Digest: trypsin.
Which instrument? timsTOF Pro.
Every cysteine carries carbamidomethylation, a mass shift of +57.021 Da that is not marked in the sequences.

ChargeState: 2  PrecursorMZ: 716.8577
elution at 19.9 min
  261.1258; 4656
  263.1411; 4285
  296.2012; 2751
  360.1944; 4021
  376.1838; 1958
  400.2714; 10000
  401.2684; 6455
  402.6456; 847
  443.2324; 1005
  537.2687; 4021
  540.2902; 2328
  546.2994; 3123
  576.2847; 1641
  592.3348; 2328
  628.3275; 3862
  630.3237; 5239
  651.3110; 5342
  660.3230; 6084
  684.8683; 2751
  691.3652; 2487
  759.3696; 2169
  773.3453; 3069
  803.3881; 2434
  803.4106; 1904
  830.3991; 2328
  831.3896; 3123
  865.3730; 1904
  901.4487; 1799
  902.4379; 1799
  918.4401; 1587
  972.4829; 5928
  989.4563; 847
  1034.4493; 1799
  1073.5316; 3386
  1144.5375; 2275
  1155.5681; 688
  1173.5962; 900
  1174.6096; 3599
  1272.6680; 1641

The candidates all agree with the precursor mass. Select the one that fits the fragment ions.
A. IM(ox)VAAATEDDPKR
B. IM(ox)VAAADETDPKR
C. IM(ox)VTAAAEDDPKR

C.

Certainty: very high
Interpreted peaks:
y3: 400.27
y5: 630.32
y6: 759.37
y7: 830.40
y8: 901.45
y9: 972.48
y10: 1073.53
y10^2: 537.27
y12^2: 660.32
b2: 261.13
b3: 360.19
b8: 803.39
b9: 918.44
y11-NH3: 1155.57
y12-CH4SO^2: 628.33
y12-H2O^2: 651.31
b3-CH4SO: 296.20
b4-H2O: 443.23
parent-CH4SO^2: 684.87